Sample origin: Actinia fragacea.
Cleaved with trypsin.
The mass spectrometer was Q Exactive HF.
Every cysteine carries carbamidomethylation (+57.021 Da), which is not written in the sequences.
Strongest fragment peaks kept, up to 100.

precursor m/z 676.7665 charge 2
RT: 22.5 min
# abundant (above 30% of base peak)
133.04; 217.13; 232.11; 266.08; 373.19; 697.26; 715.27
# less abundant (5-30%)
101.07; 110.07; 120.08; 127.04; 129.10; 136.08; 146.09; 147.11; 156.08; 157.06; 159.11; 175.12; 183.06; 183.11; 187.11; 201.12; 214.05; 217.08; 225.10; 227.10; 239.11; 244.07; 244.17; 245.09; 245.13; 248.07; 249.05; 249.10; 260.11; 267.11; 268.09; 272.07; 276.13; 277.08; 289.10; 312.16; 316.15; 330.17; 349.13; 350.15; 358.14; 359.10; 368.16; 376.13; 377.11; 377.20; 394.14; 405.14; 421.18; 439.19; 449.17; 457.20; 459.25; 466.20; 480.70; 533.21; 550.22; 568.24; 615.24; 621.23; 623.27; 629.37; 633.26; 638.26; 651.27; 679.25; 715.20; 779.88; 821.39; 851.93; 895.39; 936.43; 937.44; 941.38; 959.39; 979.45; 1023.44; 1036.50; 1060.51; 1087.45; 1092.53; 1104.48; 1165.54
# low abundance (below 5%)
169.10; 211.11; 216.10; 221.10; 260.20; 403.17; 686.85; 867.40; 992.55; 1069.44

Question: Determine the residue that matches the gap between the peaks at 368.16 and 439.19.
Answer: The spacing comes out at 71.03. That corresponds to alanine (A), residue mass 71.04.

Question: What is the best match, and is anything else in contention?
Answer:
- EHTAEM(+15.99)PFQCS (prob. 0.99)

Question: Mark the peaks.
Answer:
266.08: y2
394.14: y3
638.26: y5
267.11: b2
368.16: b3
439.19: b4
568.24: b5
715.27: b6
358.14: b6^2
959.39: b8
1087.45: b9
248.07: y2-H2O
376.13: y3-H2O
377.11: y3-NH3
621.23: y5-NH3
249.10: b2-H2O
350.15: b3-H2O
421.18: b4-H2O
550.22: b5-H2O
651.27: b6-CH4SO
697.26: b6-H2O
349.13: b6-H2O^2
895.39: b8-CH4SO
941.38: b8-H2O
1023.44: b9-CH4SO
1069.44: b9-H2O
615.24: b10-H2O^2
239.11: a2
217.13: internal PF-CO
245.09: internal M(+15.99)P
245.13: internal PF
276.13: internal FQ
277.08: internal EM(+15.99)
289.10: internal QC
373.19: internal PFQ
449.17: internal TAEM(+15.99)
533.21: internal PFQC
101.07: imm Q
110.07: imm H
120.08: imm F
133.04: imm C(cam)